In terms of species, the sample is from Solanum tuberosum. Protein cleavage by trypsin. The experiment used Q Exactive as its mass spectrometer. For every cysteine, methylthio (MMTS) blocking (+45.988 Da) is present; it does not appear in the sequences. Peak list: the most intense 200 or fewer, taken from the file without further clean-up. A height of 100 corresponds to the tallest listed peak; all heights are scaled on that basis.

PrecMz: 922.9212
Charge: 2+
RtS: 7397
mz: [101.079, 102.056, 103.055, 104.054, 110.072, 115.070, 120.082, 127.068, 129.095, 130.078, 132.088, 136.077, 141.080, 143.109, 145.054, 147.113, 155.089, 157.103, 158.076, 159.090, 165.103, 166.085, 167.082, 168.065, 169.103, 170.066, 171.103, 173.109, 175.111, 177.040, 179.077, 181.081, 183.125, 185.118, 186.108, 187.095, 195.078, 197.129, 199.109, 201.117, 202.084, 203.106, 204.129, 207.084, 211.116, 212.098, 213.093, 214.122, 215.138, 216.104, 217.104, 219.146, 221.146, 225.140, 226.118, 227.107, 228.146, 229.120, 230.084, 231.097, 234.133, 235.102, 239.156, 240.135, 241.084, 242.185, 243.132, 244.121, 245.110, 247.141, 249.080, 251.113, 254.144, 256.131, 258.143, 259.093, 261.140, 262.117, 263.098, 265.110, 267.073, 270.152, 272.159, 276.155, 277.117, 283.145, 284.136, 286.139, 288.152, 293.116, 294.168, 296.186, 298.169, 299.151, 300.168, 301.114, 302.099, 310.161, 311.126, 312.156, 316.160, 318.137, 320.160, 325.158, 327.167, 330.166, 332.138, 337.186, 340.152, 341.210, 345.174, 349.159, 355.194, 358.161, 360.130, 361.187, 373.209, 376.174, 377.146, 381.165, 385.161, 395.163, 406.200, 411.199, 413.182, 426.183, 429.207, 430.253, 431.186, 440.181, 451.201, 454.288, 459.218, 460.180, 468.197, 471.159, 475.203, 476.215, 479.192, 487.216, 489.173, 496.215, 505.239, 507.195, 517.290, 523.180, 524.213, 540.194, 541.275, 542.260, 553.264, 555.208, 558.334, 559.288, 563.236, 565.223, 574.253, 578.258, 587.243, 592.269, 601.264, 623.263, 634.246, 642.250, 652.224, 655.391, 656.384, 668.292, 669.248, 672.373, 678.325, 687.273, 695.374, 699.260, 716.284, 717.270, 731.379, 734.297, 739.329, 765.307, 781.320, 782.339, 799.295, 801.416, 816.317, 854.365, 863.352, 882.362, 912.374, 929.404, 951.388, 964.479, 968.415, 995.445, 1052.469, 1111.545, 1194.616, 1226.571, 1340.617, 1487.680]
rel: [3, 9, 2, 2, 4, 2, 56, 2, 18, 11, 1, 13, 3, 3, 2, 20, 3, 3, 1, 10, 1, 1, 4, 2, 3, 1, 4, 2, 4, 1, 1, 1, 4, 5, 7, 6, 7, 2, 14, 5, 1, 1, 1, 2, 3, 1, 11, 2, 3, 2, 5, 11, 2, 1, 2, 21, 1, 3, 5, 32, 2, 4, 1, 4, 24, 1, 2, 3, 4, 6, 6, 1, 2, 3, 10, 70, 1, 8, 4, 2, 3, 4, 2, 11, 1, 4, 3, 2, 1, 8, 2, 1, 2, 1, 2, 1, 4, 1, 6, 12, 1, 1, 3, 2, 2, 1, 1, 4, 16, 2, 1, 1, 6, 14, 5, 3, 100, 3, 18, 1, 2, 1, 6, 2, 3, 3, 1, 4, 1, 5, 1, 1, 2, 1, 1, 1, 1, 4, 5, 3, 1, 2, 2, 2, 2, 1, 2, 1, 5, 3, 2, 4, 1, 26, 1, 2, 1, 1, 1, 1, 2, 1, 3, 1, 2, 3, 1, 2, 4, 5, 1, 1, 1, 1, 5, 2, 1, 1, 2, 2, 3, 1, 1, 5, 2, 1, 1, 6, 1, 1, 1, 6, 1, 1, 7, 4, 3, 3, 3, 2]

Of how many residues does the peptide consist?
The peptide has 14 residues.

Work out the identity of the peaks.
- 147.11: y1 +K
- 276.16: y2 +E
- 373.21: y3 +P
- 559.29: y4 +W
- 672.37: y5 +L
- 801.42: y6 +E
- 964.48: y7 +Y
- 1111.55: y8 +F
- 1226.57: y9 +D
- 1340.62: y10 +N
- 1487.68: y11 +F
- 259.09: b2 +EE
- 358.16: b3 +V
- 734.30: b6 +FND
- 258.14: y2-H2O
- 355.19: y3-H2O
- 541.28: y4-H2O
- 542.26: y4-NH3
- 241.08: b2-H2O
- 340.15: b3-H2O
- 487.22: b4-H2O
- 601.26: b5-H2O
- 716.28: b6-H2O
- 717.27: b6-NH3
- 863.35: b7-H2O
- 102.06: a1
- 231.10: a2
- 330.17: a3
- 215.14: int. EL-CO
- 229.12: int. EV
- 243.13: int. EL
- 262.12: int. FN
- 293.12: int. YE
- 361.19: int. VFN
- 377.15: int. FND
- 406.20: int. YEL
- 413.18: int. WPE
- 440.18: int. FYE
- 476.22: int. VFND
- 524.21: int. FNDF
- 553.26: int. FYEL
- 555.21: int. DFYE
- 120.08: Imm-F
- 136.08: Imm-Y
- 159.09: Imm-W

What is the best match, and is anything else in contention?
EEVFNDFYELWPEK [high, 99%]

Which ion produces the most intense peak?
Ion y3 is the peak at m/z 373.209: the last 3 residues (PEK), charge 1+.

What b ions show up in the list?
b2, b3 and b6.

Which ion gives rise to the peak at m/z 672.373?
The peak at m/z 672.373 is assigned to y5, which represents the last 5 residues (LWPEK), charge 1+.